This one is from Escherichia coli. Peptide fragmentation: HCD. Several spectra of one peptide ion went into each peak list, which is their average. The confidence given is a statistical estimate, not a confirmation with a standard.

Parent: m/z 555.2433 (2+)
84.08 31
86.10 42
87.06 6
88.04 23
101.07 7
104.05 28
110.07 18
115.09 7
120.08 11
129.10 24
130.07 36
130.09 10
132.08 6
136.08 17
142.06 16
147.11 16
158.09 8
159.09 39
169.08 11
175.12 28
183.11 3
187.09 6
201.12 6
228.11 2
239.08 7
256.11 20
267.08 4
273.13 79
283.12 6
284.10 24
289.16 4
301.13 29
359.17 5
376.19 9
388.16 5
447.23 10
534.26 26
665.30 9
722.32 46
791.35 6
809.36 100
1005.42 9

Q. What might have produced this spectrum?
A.
#1 NWSGMSASGGR - 0.99

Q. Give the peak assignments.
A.
a1: 87.06
immonium M: 104.05
y1-NH3: 158.09
immonium W: 159.09
y1: 175.12
a2: 273.13
b2-H2O: 283.12
b2-NH3: 284.10
y3: 289.16
b2: 301.13
y4-NH3: 359.17
y4: 376.19
b3: 388.16
y5: 447.23
y6: 534.26
y7: 665.30
y8: 722.32
y9-H2O: 791.35
y9: 809.36

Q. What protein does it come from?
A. Mechanosensing system component YbdG (ybdG, P0AAT4), residues 251 to 261.